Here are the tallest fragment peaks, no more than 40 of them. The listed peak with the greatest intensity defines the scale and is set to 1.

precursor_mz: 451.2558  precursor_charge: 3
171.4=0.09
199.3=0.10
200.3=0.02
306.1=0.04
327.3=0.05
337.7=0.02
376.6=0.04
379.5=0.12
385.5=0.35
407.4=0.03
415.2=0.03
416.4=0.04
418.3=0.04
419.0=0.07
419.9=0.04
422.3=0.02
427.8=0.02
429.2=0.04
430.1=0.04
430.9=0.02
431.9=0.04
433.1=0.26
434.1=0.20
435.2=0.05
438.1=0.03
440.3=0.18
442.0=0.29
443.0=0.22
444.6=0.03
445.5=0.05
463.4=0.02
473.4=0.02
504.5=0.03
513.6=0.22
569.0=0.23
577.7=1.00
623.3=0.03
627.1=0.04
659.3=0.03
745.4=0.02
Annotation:
y2 +PK[TMT6plex]: 473.4
y7++: 513.6
y8++ +Q: 577.7
y9++ +V: 627.1
b2 +VV: 199.3
b3 +Q: 327.3
b8++: 440.3
y8-H2O+++: 379.5
a2: 171.4
Putative peptide: VVQEQGTHPK[TMT6plex] - 98%
Error: -0.2 ppm; Explained intensity: 43%; Protein match: Myosin-9 (Myh9, Q8VDD5); Species: Mus musculus; Measured neutral mass: 1350.746 Da; Order not shown by the fragments: E4-H8, P9-K10

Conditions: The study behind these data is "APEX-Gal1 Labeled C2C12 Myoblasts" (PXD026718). The material is from Mus musculus. Experimental condition: strain: C2C12; material: myoblast cells; treatment: APEX-galectin-1 proximity labeling; extract: streptavidin enrichment of biotinylated proteins. Protease used: trypsin. These are CID spectra acquired on Orbitrap Fusion. Fragments were measured at unit resolution, so match them within 0.5 m/z.